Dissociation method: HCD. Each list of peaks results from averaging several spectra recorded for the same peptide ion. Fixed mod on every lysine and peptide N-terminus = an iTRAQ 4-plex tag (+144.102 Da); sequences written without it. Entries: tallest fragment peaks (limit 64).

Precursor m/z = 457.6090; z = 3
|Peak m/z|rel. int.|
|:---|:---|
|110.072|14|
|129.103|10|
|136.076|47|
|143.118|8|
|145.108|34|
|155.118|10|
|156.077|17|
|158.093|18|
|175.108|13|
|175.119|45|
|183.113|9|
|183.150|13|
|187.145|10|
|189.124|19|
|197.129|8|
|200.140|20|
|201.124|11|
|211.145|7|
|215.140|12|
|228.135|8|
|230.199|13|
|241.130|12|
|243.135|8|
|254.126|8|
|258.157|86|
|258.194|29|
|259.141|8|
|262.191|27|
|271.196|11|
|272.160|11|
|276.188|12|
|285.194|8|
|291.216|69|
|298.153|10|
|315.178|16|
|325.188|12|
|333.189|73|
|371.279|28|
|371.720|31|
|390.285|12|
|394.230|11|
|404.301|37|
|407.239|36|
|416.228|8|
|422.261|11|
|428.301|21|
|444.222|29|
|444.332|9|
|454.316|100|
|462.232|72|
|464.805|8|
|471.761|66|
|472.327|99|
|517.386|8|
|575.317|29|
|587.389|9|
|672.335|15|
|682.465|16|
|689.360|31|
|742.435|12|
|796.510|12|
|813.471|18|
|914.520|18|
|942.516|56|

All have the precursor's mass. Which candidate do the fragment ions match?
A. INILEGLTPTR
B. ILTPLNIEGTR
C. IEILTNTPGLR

B
A count of matched b and y ions gives 2 for A, 10 for B and 3 for C.

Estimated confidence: 99%
What each peak is:
175.12  y1
333.19  y3
462.23  y4
575.32  y5
689.36  y6
258.19  b1
371.28  b2
472.33  b3
682.47  b5
796.51  b6
158.09  y1-17
258.16  y2-18
259.14  y2-17
315.18  y3-18
444.22  y4-18
672.34  y6-17
454.32  b3-18
230.20  a1
444.33  a3
183.15  int. PL-28
187.15  int. LT-28
197.13  int. LT-18
200.14  int. LN-28
211.15  int. PL
215.14  int. LT
228.14  int. LN
243.14  int. IE
325.19  int. PLN
145.11  whole tag